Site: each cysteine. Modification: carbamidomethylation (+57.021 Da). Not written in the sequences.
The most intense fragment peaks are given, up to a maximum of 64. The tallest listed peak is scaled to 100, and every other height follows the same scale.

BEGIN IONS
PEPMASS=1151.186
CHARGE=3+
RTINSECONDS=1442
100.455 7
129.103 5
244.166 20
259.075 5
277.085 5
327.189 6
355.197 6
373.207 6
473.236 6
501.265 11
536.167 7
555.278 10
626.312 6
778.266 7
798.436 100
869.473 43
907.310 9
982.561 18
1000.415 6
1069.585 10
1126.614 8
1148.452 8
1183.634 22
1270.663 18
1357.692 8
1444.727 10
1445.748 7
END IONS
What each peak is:
244.166  y2 +PK
373.207  y3 +E
501.265  y4 +Q
798.436  y7 +PTV
869.473  y8 +A
982.561  y9 +L
1069.585  y10 +S
1126.614  y11 +G
1183.634  y12 +G
1270.663  y13 +S
1357.692  y14 +S
1444.727  y15 +S
536.167  b4
778.266  b6 +NQ
907.310  b7 +E
1148.452  b9 +QI
129.103  y1-H2O
355.197  y3-H2O
259.075  EM[Oxidation]-H2O internal
277.085  EM[Oxidation] internal
473.236  SKEQ internal
555.278  PTVQE internal
Proposed sequence: [Carbamyl]-SEM[Oxidation]ENQEQIEESKEQESSSGGSLAPTVQEPK [85%]; or other [15%]
Chemical formula: C138H223N39O62S; Cleavages seen: 16 of 30; Precursor neutral mass: 3450.536 Da; Order not shown by the fragments: S1-E4, N5-Q6, Q8-I9, E10-E16, P25-V27, P30-K31

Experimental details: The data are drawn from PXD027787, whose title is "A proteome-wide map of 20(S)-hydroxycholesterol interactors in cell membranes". The material is from Mus musculus. The proteins had been digested by trypsin. The data were collected using HCD fragmentation.